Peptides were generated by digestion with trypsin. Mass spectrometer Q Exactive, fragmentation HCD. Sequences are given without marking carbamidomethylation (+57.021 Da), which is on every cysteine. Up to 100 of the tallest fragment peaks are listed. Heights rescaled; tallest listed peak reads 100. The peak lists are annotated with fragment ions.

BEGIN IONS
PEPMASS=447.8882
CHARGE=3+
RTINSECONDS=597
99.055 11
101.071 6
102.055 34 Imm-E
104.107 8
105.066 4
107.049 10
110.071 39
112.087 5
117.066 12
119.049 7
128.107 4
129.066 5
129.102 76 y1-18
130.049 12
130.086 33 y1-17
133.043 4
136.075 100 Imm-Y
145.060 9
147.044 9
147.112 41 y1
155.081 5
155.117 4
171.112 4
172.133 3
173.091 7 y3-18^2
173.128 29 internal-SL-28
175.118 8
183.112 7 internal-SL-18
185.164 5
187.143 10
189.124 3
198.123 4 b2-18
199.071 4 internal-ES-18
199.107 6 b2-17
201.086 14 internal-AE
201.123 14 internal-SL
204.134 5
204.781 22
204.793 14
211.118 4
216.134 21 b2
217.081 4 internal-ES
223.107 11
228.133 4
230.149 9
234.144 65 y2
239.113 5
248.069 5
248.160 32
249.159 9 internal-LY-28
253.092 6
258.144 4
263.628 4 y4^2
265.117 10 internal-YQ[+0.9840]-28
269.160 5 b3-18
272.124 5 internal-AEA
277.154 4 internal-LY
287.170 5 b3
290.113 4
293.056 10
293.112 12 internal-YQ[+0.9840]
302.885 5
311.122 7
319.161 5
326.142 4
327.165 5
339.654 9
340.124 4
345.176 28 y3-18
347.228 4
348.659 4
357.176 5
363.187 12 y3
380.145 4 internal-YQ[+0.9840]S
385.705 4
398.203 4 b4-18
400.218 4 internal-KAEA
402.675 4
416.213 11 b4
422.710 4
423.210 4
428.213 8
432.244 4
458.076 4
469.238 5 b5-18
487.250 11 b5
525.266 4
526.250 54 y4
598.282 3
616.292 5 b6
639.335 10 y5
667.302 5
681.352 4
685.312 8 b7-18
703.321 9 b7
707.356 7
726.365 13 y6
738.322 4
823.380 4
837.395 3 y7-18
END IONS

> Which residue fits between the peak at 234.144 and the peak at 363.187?
The residue mass of glutamine (Q) with deamidation is 129.043, which matches the gap of 129.043.

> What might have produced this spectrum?
SKAEAESLYQ[+0.9840]SK (confidence 0.99)